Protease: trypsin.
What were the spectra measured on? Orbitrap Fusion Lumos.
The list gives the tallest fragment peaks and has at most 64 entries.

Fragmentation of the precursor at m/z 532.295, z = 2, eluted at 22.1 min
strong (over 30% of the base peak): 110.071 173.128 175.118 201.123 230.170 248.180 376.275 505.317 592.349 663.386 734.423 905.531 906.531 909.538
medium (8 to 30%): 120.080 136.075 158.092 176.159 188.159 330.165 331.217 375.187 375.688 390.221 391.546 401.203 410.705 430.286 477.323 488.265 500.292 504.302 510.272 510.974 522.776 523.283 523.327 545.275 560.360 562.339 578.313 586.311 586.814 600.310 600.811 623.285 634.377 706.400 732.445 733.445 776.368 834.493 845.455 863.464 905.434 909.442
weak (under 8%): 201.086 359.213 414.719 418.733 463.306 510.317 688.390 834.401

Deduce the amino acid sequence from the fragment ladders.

The precursor at m/z 532.295, charge 2+, has a neutral mass of 1062.575 Da.

y ladder, starting at 19.018 for water plus a proton, read from the C-terminus:
y1 376.275: +357.257 = K(+229.16)
y2 505.317: +129.042 = E
y3 592.349: +87.032 = S
y4 663.386: +71.037 = A
y5 734.423: +71.037 = A
y6 863.464: +129.041 = E
From the end of the y ladder to the whole peptide (MH+): 200.12 = a gap that may be L/I + S, or T + V (this step gives no order)

Beginning at a proton (1.007), read the b ions from the N-terminus:
b2 201.123: +200.116 = a gap that may be L/I + S, or T + V (this step gives no order)
b3 330.165: +129.042 = E
b4 401.203: +71.038 = A

These singly charged ions give only part of the sequence: [200.116 Da]EAASEK(+229.16).

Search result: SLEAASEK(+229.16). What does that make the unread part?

The gap of 200.116 is SL, calculated 200.116.
The whole peptide comes to 1062.576 Da, against 1062.575 measured.

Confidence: 99%
Labelled peaks:
y1: 376.28
cleaved tag: 230.17
y4: 663.39
y3: 592.35
a2: 173.13
b2: 201.12
y5: 734.42
y2: 505.32
y6: 863.46
b3: 330.17
b4: 401.20
y6-H2O: 845.46